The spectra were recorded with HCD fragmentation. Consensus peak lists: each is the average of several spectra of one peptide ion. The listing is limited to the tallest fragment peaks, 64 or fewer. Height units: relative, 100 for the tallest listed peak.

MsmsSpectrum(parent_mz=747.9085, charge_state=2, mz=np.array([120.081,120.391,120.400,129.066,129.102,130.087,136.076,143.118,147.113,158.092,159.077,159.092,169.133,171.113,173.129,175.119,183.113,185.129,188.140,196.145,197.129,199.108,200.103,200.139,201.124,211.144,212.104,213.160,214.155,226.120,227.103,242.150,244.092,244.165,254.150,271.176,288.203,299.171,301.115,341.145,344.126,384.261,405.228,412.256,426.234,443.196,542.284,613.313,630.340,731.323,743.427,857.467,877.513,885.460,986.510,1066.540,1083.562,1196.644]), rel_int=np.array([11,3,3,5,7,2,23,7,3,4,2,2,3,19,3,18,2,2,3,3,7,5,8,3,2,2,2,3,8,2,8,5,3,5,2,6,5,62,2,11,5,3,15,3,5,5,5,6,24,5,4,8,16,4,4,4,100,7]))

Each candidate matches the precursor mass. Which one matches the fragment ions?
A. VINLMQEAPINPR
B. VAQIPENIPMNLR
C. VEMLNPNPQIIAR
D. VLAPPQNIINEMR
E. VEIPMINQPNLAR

Candidate B. Matching the b and y ions to the spectrum gives 2 for A, 12 for B, 1 for C, 2 for D and 1 for E.

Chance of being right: 99%
Identified fragments: y1 (175.119) | y2 (288.203) | y5 (630.340) | y6 (743.427) | y7 (857.467) | y8 (986.510) | y9 (1083.562) | y9(2+) (542.284) | y10 (1196.644) | b2 (171.113) | b3 (299.171) | b4 (412.256) | y1-NH3 (158.092) | y5-NH3 (613.313) | y9-NH3 (1066.540) | a2 (143.118) | a3 (271.176) | a4 (384.261) | PE-CO internal (199.108) | AQ internal (200.103) | IP internal (211.144) | QI-CO internal (214.155) | PE internal (227.103) | QI internal (242.150) | EN internal (244.092) | PEN internal (341.145)